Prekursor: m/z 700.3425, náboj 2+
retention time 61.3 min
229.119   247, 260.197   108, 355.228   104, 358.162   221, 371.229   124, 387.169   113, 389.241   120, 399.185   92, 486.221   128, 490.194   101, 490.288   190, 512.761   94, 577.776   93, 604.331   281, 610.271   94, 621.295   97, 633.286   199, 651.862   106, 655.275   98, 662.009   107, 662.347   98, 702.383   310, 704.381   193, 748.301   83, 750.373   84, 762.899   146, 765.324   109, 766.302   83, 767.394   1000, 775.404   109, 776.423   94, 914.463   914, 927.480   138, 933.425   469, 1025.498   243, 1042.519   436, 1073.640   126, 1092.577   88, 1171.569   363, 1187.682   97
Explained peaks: 260.197 (y2), 389.241 (y3), 490.288 (y4), 604.331 (y5), 767.394 (y6), 914.463 (y7), 1042.519 (y8), 1171.569 (y9), 229.119 (b2), 358.162 (b3), 486.221 (b4), 633.286 (b5), 371.229 (y3-H2O), 750.373 (y6-NH3), 1025.498 (y8-NH3), 512.761 (y8-H2O 2+), 577.776 (y9-NH3 2+)
Possible sequences:
  DLEQFYNTEIK 0.99
PTMs: none; Molecular formula: C63H94N14O22; Error: +2.7 ppm; Bonds covered: 8 of 10; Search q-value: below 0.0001

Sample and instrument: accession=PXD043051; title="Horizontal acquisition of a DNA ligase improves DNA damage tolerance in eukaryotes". The sample analysed here came from Adineta vaga. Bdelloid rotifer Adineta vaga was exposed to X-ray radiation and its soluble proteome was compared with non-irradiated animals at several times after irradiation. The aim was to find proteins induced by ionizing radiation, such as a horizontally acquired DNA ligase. The sample: material: whole animal soluble protein extract. Digestion of the proteins employed trypsin. Note that the instrument was timsTOF Pro.